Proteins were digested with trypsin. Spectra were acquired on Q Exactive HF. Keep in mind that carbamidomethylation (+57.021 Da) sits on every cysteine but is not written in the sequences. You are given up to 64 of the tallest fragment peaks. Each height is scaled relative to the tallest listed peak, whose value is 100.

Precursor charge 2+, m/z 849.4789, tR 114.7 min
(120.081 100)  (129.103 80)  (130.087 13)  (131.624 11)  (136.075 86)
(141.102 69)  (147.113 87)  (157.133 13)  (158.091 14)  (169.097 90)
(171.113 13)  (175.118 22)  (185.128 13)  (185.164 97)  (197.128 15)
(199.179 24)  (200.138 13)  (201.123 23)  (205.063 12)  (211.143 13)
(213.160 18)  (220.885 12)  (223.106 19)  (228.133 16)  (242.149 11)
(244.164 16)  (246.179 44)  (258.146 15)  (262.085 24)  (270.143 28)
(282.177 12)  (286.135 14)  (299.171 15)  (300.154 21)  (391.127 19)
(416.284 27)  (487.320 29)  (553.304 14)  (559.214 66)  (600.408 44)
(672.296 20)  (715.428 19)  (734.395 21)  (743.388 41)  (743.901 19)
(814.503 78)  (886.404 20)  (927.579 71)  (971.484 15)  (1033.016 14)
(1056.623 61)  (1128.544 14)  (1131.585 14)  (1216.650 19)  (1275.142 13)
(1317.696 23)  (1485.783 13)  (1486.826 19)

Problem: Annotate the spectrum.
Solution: 185.164 a2, 147.113 y1, 129.103 y1-H2O, 814.503 y8, 927.579 y9, 559.214 int PATCE, 1056.623 y10, 600.408 y6, 246.179 y2, 487.320 y5, 270.143 int PAT, 416.284 y4, 1317.696 y12, 300.154 int DIA, 734.395 y14-H2O²⁺, 672.296 int PATCEI, 391.127 int TCE, 715.428 y7, 1216.650 y11, 213.160 b2, 130.087 y1-NH3, 1485.783 y14, 242.149 int IAG

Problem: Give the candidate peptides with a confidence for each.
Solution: IVPATCEIVDIAGLVK
Confidence in the match: 99%

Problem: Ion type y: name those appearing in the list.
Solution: y1, y2, y4, y5, y6, y7, y8, y9, y10, y11, y12 and y14.

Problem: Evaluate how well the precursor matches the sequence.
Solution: Since the calculated m/z is 849.4789, the error works out to -0.1 ppm.

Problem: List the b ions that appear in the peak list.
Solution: b2.

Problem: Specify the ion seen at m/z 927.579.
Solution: m/z 927.579: y9, the last 9 residues (IVDIAGLVK), charge 1+.